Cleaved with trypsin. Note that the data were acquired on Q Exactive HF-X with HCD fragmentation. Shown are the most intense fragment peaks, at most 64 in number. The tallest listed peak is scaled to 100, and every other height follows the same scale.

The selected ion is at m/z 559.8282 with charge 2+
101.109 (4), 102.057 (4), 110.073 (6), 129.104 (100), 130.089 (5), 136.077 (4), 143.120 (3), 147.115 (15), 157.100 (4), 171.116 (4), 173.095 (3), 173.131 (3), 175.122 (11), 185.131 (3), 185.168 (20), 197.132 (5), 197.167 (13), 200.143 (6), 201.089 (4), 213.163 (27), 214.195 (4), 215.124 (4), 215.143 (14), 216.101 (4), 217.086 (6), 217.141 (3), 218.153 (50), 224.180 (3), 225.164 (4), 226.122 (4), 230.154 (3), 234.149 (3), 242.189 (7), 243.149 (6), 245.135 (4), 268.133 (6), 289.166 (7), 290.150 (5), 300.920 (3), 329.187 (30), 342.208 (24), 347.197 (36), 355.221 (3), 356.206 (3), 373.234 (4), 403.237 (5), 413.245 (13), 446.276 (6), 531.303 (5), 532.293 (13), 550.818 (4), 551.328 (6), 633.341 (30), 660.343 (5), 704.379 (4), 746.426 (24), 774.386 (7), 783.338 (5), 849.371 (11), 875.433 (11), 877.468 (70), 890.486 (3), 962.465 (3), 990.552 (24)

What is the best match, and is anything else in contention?
KIMLTAQTGR
ID confidence: almost certain, 99%
Could also be: none close

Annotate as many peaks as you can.
- 877.468: y8
- 633.341: y6
- 746.426: y7
- 990.552: y9
- 532.293: y5
- 175.122: y1
- 242.189: b2
- 101.109: a1
- 550.818: precursor-H2O++
- 225.164: b2-NH3
- 373.234: b3
- 214.195: a2
- 224.180: b2-H2O
- 355.221: b3-H2O
- 356.206: b3-NH3

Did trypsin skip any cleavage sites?
1 found, after K1.

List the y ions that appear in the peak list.
y1, y5, y6, y7, y8 and y9.

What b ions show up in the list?
b2 and b3.

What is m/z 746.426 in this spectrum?
The peak at m/z 746.426 is assigned to y7, which represents the last 7 residues (LTAQTGR), charge 1+.